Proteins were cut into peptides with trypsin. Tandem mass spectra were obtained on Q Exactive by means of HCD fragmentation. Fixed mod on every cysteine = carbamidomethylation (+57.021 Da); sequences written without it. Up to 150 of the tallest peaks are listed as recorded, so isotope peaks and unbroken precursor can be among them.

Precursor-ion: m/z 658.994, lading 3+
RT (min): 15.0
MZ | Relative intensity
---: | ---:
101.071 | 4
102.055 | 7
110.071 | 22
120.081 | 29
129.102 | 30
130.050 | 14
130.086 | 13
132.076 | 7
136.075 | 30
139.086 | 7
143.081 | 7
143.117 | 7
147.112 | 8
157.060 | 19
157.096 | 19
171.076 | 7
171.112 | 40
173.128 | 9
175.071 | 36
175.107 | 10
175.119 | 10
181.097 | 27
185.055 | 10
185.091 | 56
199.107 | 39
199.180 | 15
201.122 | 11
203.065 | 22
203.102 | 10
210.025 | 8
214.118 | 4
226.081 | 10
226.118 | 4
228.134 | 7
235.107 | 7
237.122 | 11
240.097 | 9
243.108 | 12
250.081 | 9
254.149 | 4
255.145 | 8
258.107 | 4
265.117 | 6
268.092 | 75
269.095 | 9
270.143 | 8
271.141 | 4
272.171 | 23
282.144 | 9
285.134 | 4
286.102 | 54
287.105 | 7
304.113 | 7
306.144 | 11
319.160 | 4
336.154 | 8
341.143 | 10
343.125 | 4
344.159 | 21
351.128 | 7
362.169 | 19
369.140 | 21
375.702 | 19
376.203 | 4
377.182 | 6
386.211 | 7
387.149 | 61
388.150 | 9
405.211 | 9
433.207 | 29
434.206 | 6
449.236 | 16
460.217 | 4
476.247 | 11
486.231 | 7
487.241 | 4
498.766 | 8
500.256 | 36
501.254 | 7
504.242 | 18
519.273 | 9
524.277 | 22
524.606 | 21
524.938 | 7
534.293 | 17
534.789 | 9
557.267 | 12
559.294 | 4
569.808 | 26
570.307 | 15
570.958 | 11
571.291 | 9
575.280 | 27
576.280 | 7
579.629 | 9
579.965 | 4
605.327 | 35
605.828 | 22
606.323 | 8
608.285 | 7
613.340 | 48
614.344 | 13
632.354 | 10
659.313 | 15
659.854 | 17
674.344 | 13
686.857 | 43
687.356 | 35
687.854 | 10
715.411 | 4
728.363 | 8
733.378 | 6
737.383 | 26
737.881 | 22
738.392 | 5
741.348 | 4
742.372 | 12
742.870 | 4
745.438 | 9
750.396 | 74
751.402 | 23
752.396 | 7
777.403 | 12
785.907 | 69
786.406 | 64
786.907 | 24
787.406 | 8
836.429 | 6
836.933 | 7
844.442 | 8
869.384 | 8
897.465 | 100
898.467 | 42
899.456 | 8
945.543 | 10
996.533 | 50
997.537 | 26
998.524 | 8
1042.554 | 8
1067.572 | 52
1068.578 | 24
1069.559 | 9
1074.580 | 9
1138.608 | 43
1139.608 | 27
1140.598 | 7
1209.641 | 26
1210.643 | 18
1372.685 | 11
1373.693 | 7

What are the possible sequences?
DSTTPTYAAAVFHINNPR, near certain, 99%

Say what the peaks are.
m/z 110.071: imm(H)
m/z 120.081: imm(F)
m/z 136.075: imm(Y)
m/z 143.081: internal AA
m/z 143.117: internal AV-CO
m/z 171.112: internal AV
m/z 175.071: a2
m/z 175.107: internal TT-CO
m/z 175.119: y1
m/z 181.097: internal TP-H2O
m/z 185.055: b2-H2O
m/z 185.091: internal TT-H2O
m/z 199.107: internal TP
m/z 203.065: b2
m/z 203.102: internal TT
m/z 214.118: internal AAA
m/z 228.134: internal IN
m/z 235.107: internal YA
m/z 237.122: internal TY-CO
m/z 255.145: y2-NH3
m/z 265.117: internal TY
m/z 272.171: y2
m/z 285.134: internal FH
m/z 286.102: b3-H2O
m/z 287.105: b3-H2O 13C
m/z 304.113: b3
m/z 306.144: internal YAA
m/z 336.154: internal TYA
m/z 344.159: internal PTY-H2O
m/z 362.169: internal PTY
m/z 375.702: y6 2+
m/z 376.203: y6 2+ 13C
m/z 377.182: internal YAAA
m/z 386.211: y3
m/z 387.149: b4-H2O
m/z 388.150: b4-H2O 13C
m/z 433.207: internal PTYA
m/z 434.206: internal PTYA 13C
m/z 449.236: y7 2+
m/z 498.766: y8 2+
m/z 500.256: y4
m/z 504.242: internal PTYAA
m/z 534.293: y9 2+
m/z 569.808: y10 2+
m/z 570.307: y10 2+ 13C
m/z 575.280: internal PTYAAA
m/z 576.280: internal PTYAAA 13C
m/z 605.327: y11 2+
m/z 605.828: y11 2+ 13C
m/z 613.340: y5
m/z 614.344: y5 13C
m/z 686.857: y12 2+
m/z 687.356: y12 2+ 13C
m/z 687.854: y12 2+ 13C2
m/z 733.378: y6-NH3
m/z 737.383: y13 2+
m/z 737.881: y13 2+ 13C
m/z 750.396: y6
m/z 751.402: y6 13C
m/z 777.403: y14-NH3 2+
m/z 785.907: y14 2+
m/z 786.406: y14 2+ 13C
m/z 786.907: y14 2+ 13C2
m/z 787.406: y14 2+ 13C3
m/z 836.429: y15 2+
m/z 836.933: y15 2+ 13C
m/z 897.465: y7
m/z 898.467: y7 13C
m/z 996.533: y8
m/z 997.537: y8 13C
m/z 1067.572: y9
m/z 1068.578: y9 13C
m/z 1138.608: y10
m/z 1139.608: y10 13C
m/z 1209.641: y11
m/z 1210.643: y11 13C